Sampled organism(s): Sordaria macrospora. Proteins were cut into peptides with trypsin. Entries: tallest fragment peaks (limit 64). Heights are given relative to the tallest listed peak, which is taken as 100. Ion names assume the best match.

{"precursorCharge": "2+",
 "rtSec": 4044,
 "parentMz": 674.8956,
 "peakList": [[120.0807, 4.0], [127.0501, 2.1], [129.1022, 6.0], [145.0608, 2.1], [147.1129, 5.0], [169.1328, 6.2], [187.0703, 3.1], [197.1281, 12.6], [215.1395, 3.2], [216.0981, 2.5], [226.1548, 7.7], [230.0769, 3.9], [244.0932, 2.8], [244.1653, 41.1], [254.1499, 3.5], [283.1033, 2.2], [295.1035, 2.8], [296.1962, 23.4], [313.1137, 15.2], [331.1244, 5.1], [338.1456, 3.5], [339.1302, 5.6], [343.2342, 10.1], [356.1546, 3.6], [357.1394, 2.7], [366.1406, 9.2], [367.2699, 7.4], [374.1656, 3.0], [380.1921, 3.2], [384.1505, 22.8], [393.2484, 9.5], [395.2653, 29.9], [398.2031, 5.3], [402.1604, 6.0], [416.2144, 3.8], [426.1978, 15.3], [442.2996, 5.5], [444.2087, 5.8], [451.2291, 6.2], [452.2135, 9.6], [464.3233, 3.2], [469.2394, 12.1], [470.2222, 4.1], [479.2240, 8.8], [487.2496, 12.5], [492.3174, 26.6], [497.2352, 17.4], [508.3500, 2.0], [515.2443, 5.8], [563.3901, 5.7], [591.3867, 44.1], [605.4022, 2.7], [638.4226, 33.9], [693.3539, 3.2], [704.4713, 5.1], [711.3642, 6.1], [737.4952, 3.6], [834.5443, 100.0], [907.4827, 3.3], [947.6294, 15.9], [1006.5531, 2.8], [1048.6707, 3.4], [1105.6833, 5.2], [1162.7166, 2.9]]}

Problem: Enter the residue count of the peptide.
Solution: 14 residues.

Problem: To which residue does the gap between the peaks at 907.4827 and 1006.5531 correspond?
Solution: The spacing comes out at 99.0704. That corresponds to valine (V), residue mass 99.0684.

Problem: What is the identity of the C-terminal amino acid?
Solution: It is lysine (K).

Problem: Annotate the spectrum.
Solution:
147.1129,y1 +K
244.1653,y2 +P
343.2342,y3 +V
442.2996,y4 +V
638.4226,y6 +PV
737.4952,y7 +V
834.5443,y8 +P
947.6294,y9 +L
1048.6707,y10 +T
1105.6833,y11 +G
1162.7166,y12 +G
187.0703,b2 +AN[Deamidated]
244.0932,b3 +G
402.1604,b5 +GT
515.2443,b6 +L
711.3642,b8 +PV
907.4827,b10 +PV
1006.5531,b11 +V
129.1022,y1-H2O
226.1548,y2-H2O
283.1033,b4-H2O
384.1505,b5-H2O
497.2352,b6-H2O
693.3539,b8-H2O
216.0981,a3
374.1656,a5
487.2496,a6
169.1328,PV-CO internal
197.1281,PV internal
215.1395,TL internal
230.0769,N[Deamidated]GG internal
296.1962,VPV internal
331.1244,N[Deamidated]GGT internal
393.2484,PVPV internal
395.2653,VPVV internal
492.3174,PVPVV internal
591.3867,PVPVVV internal

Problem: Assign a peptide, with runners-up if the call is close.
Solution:
1. AN[Deamidated]GGTLPVPVVVPK | 0.99

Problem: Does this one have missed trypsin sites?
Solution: There are none.

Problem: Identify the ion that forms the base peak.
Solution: Peak m/z 834.5443 -> y8: the last 8 residues (PVPVVVPK), charge 1+.

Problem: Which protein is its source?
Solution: Uncharacterized protein (SMACR_06370, A0A8S8ZKF2), residues 160 to 173.